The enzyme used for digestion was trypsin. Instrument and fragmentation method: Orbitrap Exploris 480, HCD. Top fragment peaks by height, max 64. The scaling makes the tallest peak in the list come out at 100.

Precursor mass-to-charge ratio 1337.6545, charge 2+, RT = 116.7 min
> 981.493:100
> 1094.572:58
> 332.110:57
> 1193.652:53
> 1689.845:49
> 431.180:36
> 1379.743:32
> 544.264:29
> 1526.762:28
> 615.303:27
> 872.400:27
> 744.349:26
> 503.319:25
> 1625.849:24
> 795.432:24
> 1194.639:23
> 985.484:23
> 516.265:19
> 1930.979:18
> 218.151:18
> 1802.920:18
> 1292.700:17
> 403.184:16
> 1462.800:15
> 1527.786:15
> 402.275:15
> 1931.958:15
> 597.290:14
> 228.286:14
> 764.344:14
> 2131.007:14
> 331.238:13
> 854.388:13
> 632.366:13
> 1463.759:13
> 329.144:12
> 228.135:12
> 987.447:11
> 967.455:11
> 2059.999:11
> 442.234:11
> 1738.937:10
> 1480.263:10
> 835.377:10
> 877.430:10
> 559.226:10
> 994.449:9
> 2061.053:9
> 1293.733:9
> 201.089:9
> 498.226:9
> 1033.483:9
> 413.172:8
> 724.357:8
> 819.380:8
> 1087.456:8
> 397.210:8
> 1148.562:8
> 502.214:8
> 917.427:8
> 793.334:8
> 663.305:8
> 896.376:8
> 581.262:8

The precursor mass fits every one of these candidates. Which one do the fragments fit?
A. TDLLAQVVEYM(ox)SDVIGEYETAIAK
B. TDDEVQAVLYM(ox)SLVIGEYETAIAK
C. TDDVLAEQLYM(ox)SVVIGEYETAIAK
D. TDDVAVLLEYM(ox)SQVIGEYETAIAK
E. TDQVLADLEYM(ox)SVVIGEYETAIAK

(C)

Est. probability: 90%
Assignments: 201.089 is AE internal; 218.151 is y2; 329.144 is AEQ internal; 331.238 is y3; 332.110 is b3; 402.275 is y4; 403.184 is a4; 413.172 is b4-H2O; 431.180 is b4; 442.234 is LAEQ internal; 503.319 is y5; 516.265 is a5; 544.264 is b5; 597.290 is b6-H2O; 615.303 is b6; 632.366 is y6; 744.349 is b7; 795.432 is y7; 854.388 is b8-H2O; 872.400 is b8; 967.455 is b9-H2O; 981.493 is y9; 985.484 is b9; 1094.572 is y10; 1148.562 is b10; 1193.652 is y11; 1292.700 is y12; 1379.743 is y13; 1526.762 is y14; 1625.849 is y15-CH4SO; 1689.845 is y15; 1738.937 is y16-CH4SO; 1802.920 is y16; 1930.979 is y17; 2059.999 is y18